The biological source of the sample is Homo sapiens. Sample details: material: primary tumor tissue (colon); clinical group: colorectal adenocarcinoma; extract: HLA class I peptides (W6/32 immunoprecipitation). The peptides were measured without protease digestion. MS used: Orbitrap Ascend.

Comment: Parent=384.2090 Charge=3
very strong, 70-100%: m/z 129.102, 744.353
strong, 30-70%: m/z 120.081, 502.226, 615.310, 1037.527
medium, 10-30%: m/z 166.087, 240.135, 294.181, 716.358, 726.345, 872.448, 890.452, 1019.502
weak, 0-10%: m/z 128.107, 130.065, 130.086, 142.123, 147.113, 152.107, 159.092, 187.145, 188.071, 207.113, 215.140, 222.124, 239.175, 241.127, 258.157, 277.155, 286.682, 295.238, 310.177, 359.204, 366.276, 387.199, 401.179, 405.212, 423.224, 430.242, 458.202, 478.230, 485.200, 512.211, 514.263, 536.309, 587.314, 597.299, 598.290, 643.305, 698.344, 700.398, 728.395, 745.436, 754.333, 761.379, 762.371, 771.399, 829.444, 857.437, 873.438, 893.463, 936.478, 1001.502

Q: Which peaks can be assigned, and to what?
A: 166.09 y1 +F, 294.18 y2 +K, 423.22 y3 +E, 536.31 y4 +L, 936.48 y7 +RED, 1037.53 y8 +T, 215.14 b2 +LT, 615.31 b5 +RED, 728.40 b6 +L, 857.44 b7 +E, 277.16 y2-NH3, 405.21 y3-H2O, 762.37 y6-H2O, 597.30 b5-H2O, 598.29 b5-NH3, 187.15 a2, 587.31 a5, 700.40 a6, 829.44 a7, 387.20 int TRE, 401.18 int RED, 502.23 int TRED, 514.26 int REDL, 120.08 F immonium

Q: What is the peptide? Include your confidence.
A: LTREDLEKF
ID confidence: 0.99

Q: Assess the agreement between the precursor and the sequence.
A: Compared with the calculated m/z (384.2083), the error amounts to +1.9 ppm.

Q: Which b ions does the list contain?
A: b2, b5, b6 and b7.